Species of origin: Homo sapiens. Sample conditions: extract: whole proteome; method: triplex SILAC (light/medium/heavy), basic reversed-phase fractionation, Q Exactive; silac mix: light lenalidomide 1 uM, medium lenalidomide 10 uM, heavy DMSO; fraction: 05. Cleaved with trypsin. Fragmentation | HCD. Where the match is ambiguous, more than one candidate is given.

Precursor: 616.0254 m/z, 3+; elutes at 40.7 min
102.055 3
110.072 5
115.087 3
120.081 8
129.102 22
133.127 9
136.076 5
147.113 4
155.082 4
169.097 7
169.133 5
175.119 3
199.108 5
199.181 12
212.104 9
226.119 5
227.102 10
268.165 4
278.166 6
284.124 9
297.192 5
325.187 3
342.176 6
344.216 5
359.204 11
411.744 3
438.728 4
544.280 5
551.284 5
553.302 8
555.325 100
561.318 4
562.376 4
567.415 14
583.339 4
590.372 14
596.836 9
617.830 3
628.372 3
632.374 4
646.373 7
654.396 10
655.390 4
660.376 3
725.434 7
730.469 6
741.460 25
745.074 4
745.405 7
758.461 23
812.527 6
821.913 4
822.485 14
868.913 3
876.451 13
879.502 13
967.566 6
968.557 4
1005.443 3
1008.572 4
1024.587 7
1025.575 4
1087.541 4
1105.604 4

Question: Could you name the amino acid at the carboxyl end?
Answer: It is arginine (R).

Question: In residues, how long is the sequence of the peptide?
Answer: Peptide length = 19 residues.

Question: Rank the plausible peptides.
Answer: KKAAATGLPEGPAVPVPSR - 0.99

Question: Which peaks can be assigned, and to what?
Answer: imm. E 102.055 | b2++ 129.102 | int. GP 155.082 | int. PA 169.097 | y1+ 175.119 | int. PE-CO 199.108 | int. GPA 226.119 | int. PE 227.102 | int. GLP 268.165 | y5++ 278.166 | int. PEG 284.124 | int. GPAV 325.187 | y3-NH3+ 342.176 | y3+ 359.204 | y8++ 411.744 | int. PEGPAV 551.284 | y11++ 553.302 | y5+ 555.325 | b12++ 561.318 | b13++ 596.836 | b7+ 628.372 | b14++ 646.373 | y6+ 654.396 | y7+ 725.434 | b8+ 741.460 | y8+ 822.485 | y9+ 879.502 | b10+ 967.566 | b11+ 1024.587 | y11+ 1105.604

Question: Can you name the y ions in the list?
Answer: y1, y3, y5, y6, y7, y8, y9 and y11.

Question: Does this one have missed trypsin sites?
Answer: Missed sites: 2, after K1 and K2.